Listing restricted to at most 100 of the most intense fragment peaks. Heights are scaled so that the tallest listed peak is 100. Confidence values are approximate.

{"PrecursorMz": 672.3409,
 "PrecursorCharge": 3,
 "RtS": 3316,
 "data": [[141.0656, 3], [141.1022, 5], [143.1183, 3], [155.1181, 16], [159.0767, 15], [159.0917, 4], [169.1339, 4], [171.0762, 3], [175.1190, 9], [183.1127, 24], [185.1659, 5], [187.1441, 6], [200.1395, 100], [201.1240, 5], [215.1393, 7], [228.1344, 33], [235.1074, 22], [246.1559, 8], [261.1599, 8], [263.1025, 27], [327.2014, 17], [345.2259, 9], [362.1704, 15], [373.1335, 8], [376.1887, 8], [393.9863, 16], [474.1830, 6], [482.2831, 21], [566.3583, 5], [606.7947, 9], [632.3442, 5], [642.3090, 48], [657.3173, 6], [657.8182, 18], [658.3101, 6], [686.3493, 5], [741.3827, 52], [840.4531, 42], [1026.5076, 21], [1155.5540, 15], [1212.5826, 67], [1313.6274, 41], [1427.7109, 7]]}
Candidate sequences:
1. NLVDFLTGEE(cam)VVC(cam)HVAR (confidence 85%)
2. NLVDFLTGE(cam)EVVC(cam)HVAR (confidence 5%)
These differ only in where the modification sits.
Chemical formula: C87H139N25O28S | Calculated monoisotopic mass: 2013.9942 Da | Matched intensity: 82% | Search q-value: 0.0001 | From protein: Large ribosomal subunit protein mL44 (MRPL44, Q9H9J2) | Residues: 155-171 | Organism: Homo sapiens | Order not shown by the fragments: N1-L2, D4-L6
Ion assignments for the leading candidate:
- 200.1395: a2
- 1212.5826: y10
- 741.3827: y6
- 642.3090: y5
- 840.4531: y7
- 1313.6274: y11
- 228.1344: b2
- 263.1025: int. DF
- 235.1074: int. DF-CO
- 482.2831: y4
- 1026.5076: y8
- 327.2014: b3
- 1155.5540: y9
- 362.1704: int. VDF
- 159.0767: int. TG
- 345.2259: y3
- 606.7947: y10²⁺
- 175.1190: y1
- 246.1559: y2
- 376.1887: int. DFL
- 261.1599: int. FL
- 373.1335: int. GEE(cam)
- 215.1393: int. LT
- 187.1441: int. LT-CO
- 474.1830: int. TGEE(cam)
- 657.3173: y11²⁺
- 141.0656: int. TG-H2O

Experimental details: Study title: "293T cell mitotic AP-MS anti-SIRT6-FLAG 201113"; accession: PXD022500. The analysed material came from Homo sapiens. Recorded for this sample: strain: HEK293T; material: cells; treatment: paclitaxel (mitotic arrest); time: mitosis; medium: DMEM with 10% fetal bovine serum; extract: anti-FLAG immunoprecipitation, in-gel digest. Digested with trypsin. Fragmentation: HCD; instrument: Q Exactive HF.